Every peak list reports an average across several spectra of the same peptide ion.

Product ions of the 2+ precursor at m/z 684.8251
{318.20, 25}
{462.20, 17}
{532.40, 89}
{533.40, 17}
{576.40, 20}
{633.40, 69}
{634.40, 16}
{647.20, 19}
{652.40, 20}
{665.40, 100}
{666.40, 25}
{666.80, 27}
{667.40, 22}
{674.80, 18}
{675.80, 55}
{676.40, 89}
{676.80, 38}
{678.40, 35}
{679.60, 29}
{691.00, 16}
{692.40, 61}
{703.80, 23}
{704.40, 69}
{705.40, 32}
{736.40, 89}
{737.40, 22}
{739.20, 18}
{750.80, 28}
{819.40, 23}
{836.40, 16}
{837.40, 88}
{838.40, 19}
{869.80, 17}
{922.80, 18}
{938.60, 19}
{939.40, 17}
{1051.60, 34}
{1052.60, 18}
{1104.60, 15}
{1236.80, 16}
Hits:
* YSDWIATTIANN | 0.99
PTMs: none
Elemental formula: C61H89N15O21
Share of listed intensity explained: 61%
Residues whose order the peaks leave open: Y1-I5, A10-N11
Annotated peaks: b5 665.40, y5 532.40, b6 736.40, b7 837.40, y6 633.40, y7 704.40, precursor-H2O^2+ 675.80, b9 1051.60, y7 iso1 705.40, y3 318.20, b5 iso1 666.40, b7-H2O 819.40, b6 iso1 737.40, b8 938.60, b7 iso1 838.40, b9 iso1 1052.60, y5 iso1 533.40, b11 1236.80, y6 iso1 634.40, b10-H2O 1104.60

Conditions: This sample is of Danio rerio origin. Ions fragmented via CID. Fragment m/z values are accurate only to about 0.5.